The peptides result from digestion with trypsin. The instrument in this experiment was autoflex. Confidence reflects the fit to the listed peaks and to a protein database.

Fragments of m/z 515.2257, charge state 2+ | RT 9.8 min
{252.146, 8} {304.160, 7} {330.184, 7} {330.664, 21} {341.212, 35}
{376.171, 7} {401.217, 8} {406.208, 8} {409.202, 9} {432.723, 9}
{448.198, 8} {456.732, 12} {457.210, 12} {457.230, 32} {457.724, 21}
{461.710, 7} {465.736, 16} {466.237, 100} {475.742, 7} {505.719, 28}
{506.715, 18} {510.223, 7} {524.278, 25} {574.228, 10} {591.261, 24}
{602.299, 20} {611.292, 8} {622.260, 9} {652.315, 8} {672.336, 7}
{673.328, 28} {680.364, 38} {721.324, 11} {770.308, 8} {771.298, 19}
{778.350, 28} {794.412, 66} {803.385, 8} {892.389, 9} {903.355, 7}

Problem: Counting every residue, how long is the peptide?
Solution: 10 residues long.

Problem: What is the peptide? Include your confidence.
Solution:
1) HNGVGGS[Phospho]PPK [high]

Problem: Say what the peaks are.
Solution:
m/z 341.212: y3
m/z 622.260: y6
m/z 721.324: y7
m/z 778.350: y8
m/z 892.389: y9
m/z 524.278: y6-H3PO4
m/z 680.364: y8-H3PO4
m/z 794.412: y9-H3PO4
m/z 448.198: b5-NH3
m/z 591.261: b7-H3PO4
m/z 466.237: parent-H3PO4++
m/z 506.715: parent-NH3++

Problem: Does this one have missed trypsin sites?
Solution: There are none.